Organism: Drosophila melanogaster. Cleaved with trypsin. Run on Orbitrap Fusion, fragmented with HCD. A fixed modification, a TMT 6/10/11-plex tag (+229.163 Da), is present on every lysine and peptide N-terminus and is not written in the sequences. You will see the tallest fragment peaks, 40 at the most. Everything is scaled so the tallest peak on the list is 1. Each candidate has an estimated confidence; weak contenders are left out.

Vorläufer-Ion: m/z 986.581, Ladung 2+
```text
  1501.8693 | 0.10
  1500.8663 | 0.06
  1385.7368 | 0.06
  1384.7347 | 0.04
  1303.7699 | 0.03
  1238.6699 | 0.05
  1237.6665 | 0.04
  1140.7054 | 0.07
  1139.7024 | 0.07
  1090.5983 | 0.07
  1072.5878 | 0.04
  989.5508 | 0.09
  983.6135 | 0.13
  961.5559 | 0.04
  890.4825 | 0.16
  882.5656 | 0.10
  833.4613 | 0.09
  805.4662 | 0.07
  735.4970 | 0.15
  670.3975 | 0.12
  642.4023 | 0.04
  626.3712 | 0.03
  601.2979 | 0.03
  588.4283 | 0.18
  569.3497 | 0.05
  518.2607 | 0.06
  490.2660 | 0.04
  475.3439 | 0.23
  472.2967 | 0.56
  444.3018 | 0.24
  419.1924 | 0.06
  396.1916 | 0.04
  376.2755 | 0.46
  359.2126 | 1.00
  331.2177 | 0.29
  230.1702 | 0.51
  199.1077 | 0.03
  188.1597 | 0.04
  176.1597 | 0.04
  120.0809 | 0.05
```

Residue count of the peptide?
13 residues long.

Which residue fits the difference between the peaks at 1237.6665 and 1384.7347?
The residue mass of phenylalanine (F) is 147.0684, which matches the gap of 147.0682.

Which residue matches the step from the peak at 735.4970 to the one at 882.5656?
The separation is 147.0686, consistent with phenylalanine (F) at residue mass 147.0684.

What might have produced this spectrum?
ELPTYGVTFFLVK (confidence 0.99)

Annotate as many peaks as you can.
m/z 120.08: imm(F)
m/z 199.11: internal PT
m/z 230.17: cleaved tag
m/z 331.22: a1
m/z 359.21: b1
m/z 376.28: y1
m/z 396.19: internal TFF
m/z 419.19: internal PTYG
m/z 444.30: a2
m/z 472.30: b2
m/z 475.34: y2
m/z 518.26: internal PTYGV
m/z 569.35: b3
m/z 588.43: y3
m/z 642.40: a4
m/z 670.40: b4
m/z 735.50: y4
m/z 805.47: a5
m/z 833.46: b5
m/z 882.57: y5
m/z 890.48: b6
m/z 961.56: a7
m/z 983.61: y6
m/z 989.55: b7
m/z 1072.59: b8-H2O
m/z 1090.60: b8
m/z 1139.70: y8
m/z 1140.71: y8 isotope
m/z 1237.67: b9
m/z 1238.67: b9 isotope
m/z 1384.73: b10
m/z 1385.74: b10 isotope
m/z 1500.87: y11
m/z 1501.87: y11 isotope